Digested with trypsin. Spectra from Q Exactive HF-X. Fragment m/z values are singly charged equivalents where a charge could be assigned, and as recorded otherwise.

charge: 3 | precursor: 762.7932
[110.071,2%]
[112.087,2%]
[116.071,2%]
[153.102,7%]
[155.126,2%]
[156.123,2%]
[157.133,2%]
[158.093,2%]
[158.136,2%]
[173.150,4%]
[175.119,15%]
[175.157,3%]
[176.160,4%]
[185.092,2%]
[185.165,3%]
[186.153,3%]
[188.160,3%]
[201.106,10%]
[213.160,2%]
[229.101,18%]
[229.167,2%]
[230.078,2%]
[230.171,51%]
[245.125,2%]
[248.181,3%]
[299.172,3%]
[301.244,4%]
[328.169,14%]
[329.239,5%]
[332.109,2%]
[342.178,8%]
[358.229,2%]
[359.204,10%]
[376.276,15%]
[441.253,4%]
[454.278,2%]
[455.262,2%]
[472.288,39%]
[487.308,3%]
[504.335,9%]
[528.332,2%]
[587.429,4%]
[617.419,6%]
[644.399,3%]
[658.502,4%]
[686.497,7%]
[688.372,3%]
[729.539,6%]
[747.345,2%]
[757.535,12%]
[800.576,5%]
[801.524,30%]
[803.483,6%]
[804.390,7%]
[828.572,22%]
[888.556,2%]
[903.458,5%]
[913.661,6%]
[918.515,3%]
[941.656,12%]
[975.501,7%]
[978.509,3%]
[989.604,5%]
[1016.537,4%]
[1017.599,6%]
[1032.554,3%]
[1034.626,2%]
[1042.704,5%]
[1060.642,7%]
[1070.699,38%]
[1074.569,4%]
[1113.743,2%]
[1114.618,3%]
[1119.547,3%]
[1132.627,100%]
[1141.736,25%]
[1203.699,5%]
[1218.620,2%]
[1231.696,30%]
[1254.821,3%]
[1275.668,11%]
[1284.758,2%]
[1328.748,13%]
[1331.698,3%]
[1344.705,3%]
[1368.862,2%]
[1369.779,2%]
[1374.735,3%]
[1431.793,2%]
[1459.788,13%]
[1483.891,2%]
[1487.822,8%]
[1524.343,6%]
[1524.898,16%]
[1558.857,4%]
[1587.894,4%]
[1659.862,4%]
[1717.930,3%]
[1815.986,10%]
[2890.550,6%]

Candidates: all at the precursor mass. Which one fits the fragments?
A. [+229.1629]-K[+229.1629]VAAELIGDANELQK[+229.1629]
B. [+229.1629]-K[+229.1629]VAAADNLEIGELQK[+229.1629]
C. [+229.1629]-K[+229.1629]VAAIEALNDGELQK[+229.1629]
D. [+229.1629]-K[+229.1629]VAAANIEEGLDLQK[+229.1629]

[+229.1629]-K[+229.1629]VAAIEALNDGELQK[+229.1629], candidate C. Matches (b and y ions) = 8 for A, 9 for B, 16 for C and 7 for D.

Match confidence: 99%
Assigned peaks: 230.17 -> whole tag, 299.17 -> ALN internal, 376.28 -> y1, 487.31 -> y2-NH3, 504.34 -> y2, 587.43 -> b1, 617.42 -> y3, 658.50 -> a2, 686.50 -> b2, 729.54 -> a3, 757.54 -> b3, 800.58 -> a4, 803.48 -> y5, 828.57 -> b4, 913.66 -> a5, 918.52 -> y6, 941.66 -> b5, 1032.55 -> y7, 1042.70 -> a6, 1070.70 -> b6, 1113.74 -> a7, 1141.74 -> b7, 1254.82 -> b8, 1368.86 -> b9, 1483.89 -> b10